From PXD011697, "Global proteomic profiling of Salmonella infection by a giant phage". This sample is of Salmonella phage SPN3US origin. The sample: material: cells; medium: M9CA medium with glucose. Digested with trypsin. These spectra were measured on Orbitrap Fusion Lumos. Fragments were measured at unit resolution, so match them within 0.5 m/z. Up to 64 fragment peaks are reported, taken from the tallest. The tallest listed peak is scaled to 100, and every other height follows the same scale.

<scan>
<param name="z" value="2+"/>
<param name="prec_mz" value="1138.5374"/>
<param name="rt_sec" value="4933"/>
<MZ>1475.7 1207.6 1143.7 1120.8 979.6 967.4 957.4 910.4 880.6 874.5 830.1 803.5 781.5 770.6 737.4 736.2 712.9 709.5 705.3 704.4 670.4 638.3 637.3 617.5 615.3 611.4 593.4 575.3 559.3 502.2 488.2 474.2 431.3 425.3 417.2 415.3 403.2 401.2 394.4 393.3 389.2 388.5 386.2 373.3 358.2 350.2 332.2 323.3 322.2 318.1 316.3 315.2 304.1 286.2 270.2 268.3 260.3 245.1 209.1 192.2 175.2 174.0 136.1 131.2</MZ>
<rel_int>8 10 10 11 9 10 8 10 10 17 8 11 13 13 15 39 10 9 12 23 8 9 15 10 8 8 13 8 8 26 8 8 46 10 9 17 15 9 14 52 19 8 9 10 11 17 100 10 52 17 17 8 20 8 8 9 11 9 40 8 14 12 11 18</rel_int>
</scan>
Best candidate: LW(diox)VASTDYTGEM(ox)AVSDEILK
Estimated confidence: 85%
Formula: C99H154N22O37S | Monoisotopic mass: 2275.0566 Da | Precursor mass error: +1.6 ppm | Intensity explained: 37% | Bond coverage: 10 of 19 | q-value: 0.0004 | Measured neutral mass: 2275.060 Da | Stretches of unproven order: L1-W2, A4-D7, Y8-T9, G10-M12, D16-E17, L19-K20
Ions assigned:
136.1  imm Y
260.3  y2
304.1  a2
332.2  b2
373.3  y3
403.2  a3
431.3  b3
474.2  a4
502.2  b4 or y4
617.5  y5
704.4  y6
705.3  y6 13C
736.2  y13 2+
803.5  y7
874.5  y8
1207.6  y11